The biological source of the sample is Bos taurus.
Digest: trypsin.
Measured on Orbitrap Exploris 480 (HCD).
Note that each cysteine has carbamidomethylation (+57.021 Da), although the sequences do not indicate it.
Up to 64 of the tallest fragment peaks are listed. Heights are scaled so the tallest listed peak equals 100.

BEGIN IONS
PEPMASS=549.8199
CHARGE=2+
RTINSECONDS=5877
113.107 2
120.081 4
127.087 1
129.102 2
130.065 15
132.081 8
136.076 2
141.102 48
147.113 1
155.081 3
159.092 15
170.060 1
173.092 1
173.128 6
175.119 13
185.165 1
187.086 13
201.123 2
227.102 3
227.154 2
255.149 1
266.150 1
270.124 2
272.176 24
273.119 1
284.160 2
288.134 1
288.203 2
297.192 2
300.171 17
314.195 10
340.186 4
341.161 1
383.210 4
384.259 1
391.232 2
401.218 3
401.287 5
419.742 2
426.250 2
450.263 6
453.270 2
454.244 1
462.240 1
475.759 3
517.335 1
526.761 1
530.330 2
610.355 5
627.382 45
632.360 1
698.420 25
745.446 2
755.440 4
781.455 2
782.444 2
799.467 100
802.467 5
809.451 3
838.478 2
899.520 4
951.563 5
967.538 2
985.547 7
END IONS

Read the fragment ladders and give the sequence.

For the precursor at m/z 549.8199 in charge state 2+, the neutral mass is 1097.625 Da.

We read the y series from the C-terminus, starting from water plus a proton (19.018):
y1 175.119: +156.101 = R
y2 288.203: +113.084 = L/I
y3 401.287: +113.084 = L/I
y4 530.330: +129.043 = E
y5 627.382: +97.052 = P
y6 698.420: +71.038 = A
y7 799.467: +101.047 = T
y8 985.547: +186.080 = W
Subtract the last y ion from the whole peptide (MH+): 113.09 = L/I

b ions, from the N-terminus, starting at a proton (1.007):
b2 300.171: +299.164 = a gap that fits L/I + W (order open)
b3 401.218: +101.047 = T

Match: LWTAPELLR, calculated mass 1097.623 Da. The mass differences alone cannot distinguish L from I.

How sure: confident, 99%
Labelled peaks: int. TA-H2O 155.08, imm W 159.09, int. TA 173.09, y1 175.12, int. PE 227.10, int. WT-H2O 270.12, a2 272.18, int. WT 288.13, y2 288.20, b2 300.17, y5 2+ 314.20, int. PEL 340.19, b3-H2O 383.21, y3-NH3 384.26, y7-H2O 2+ 391.23, b3 401.22, y3 401.29, int. PELL 453.27, b4-H2O 454.24, y4 530.33, y5-NH3 610.36, y5 627.38, y6 698.42, y7-H2O 781.46, y7-NH3 782.44, y7 799.47, y8-H2O 967.54, y8 985.55